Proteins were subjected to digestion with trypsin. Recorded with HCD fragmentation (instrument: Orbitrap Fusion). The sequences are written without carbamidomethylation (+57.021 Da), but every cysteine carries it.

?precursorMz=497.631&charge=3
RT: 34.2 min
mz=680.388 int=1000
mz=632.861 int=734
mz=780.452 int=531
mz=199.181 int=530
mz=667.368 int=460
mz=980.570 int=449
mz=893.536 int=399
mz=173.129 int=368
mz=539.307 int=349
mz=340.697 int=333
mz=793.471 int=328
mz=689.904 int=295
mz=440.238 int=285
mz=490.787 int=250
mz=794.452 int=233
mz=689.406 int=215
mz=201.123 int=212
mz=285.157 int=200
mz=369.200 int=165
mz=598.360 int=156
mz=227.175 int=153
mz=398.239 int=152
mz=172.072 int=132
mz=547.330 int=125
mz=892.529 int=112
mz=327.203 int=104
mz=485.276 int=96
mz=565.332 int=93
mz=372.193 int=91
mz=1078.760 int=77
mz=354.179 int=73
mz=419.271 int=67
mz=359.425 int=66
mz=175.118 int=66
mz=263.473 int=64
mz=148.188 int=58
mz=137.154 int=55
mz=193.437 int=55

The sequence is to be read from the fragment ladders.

The neutral mass is 1489.871 Da for the 3+ precursor at m/z 497.631.

The y series goes from the C-terminus, and its starting value is water plus a proton (19.018):
y1 175.118: +156.100 = R
y3 369.200: +194.082 = maybe G + H; order not shown
y4 440.238: +71.038 = A
y5 539.307: +99.069 = V
y6 667.368: +128.061 = Q
y7 780.452: +113.084 = L/I
y8 893.536: +113.084 = L/I
y9 980.570: +87.034 = S
Last y ion to MH+: 510.31 = an open gap

b ladder, starting at 1.007 for a proton, read from the N-terminus:
b2 227.175: +226.168 = maybe L/I + L/I
b4 398.239: +171.064 = maybe G + N; order not shown
b6 598.360: +200.121 = maybe L/I + S, or T + V; order not shown

From b 398.239, y 980.570 and the neutral mass: 113.08 = L/I

Putting the steps together: <226.168><171.064>LSLLQVA<194.082>R. This is not a full sequence. L is written for L/I.

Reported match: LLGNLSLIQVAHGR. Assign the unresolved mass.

226.168: LL, 226.168 by calculation
171.064: GN, 171.064 by calculation
194.082: HG, 194.080 by calculation
The peptide's calculated mass is 1489.873 Da.

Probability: 99%
Labelled peaks: y12++ 632.861; y7 780.452; a2 199.181; y6 667.368; y9 980.570; y8 893.536; int LS-CO 173.129; y5 539.307; y13++ 13C 689.904; y4 440.238; y9++ 490.787; y13++ 689.406; int LS 201.123; int LGN 285.157; y3 369.200; b6 598.360; b2 227.175; b4 398.239; int GN 172.072; y10++ 547.330; y1 175.118